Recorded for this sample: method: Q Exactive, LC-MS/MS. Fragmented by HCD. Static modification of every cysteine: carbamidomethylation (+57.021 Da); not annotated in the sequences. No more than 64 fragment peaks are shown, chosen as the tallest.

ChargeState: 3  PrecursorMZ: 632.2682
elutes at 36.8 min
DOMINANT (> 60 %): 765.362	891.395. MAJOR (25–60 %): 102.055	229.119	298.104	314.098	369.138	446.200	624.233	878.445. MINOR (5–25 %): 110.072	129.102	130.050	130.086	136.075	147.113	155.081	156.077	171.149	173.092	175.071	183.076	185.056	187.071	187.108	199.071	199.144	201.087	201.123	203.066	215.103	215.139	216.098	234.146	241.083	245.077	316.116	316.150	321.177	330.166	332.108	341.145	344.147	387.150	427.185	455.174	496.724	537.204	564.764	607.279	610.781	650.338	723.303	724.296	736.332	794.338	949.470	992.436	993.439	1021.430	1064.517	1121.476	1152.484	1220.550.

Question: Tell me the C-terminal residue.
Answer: Histidine, written H.

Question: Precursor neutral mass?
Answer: 1893.783 Da. Working: subtract the proton mass 1.00728 from the m/z, then multiply by 3.

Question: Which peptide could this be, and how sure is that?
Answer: DSEEDVVETPAVSHDEH (99%)

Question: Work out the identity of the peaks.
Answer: {"102.055": "Imm-E", "110.072": "Imm-H", "156.077": "y1", "175.071": "a2", "185.056": "b2-H2O", "203.066": "b2", "314.098": "b3-H2O", "330.166": "internal VET", "332.108": "b3", "344.147": "internal EDV", "446.200": "y8++", "496.724": "y9++", "537.204": "y4", "607.279": "internal PAVSHD", "610.781": "y11++", "624.233": "y5", "723.303": "y6", "794.338": "y7", "891.395": "y8", "992.436": "y9", "1121.476": "y10", "1220.550": "y11"}

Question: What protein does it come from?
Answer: Lipoamide acyltransferase component of branched-chain alpha-keto acid dehydrogenase complex, mitochondrial (DBT, P11182), residues 145 to 161.